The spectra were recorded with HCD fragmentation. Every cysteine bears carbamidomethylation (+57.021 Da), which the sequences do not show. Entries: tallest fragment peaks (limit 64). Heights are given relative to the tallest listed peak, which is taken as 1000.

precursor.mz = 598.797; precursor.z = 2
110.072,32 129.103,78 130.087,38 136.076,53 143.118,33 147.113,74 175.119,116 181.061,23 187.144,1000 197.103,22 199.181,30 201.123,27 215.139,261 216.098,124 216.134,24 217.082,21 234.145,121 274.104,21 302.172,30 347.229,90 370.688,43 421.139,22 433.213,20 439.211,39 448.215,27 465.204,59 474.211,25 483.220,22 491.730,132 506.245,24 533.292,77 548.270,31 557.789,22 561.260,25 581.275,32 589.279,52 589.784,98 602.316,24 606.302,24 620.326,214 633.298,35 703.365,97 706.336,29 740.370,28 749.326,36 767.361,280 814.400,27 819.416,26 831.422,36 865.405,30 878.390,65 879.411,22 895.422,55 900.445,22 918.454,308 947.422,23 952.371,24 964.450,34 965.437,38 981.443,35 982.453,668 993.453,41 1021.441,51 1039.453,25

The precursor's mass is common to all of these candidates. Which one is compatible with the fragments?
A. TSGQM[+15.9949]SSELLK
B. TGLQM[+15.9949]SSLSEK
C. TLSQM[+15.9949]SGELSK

Choice C (TLSQM[+15.9949]SGELSK). A count of matched b and y ions gives 2 for A, 2 for B and 13 for C.

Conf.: 0.99
Ion assignments: 187.144 = a2+; 982.453 = y9+; 918.454 = y9-CH4SO+; 767.361 = y7+; 215.139 = b2+; 620.326 = y6+; 491.730 = y9++; 216.098 = internal SQ; 234.145 = y2+; 703.365 = y7-CH4SO+; 347.229 = y3+; 129.103 = y1-H2O+; 533.292 = y5+; 147.113 = y1+; 878.390 = y8-NH3+; 895.422 = y8+; 439.211 = y8-H2O++; 130.087 = y1-NH3+; 831.422 = y8-CH4SO+; 964.450 = y9-H2O+; 548.270 = y10++; 302.172 = b3+; 448.215 = y8++; 201.123 = internal LS; 602.316 = y6-H2O+; 216.134 = y2-H2O+; 483.220 = y9-NH3++; 421.139 = internal M[+15.9949]SGE; 274.104 = internal SGE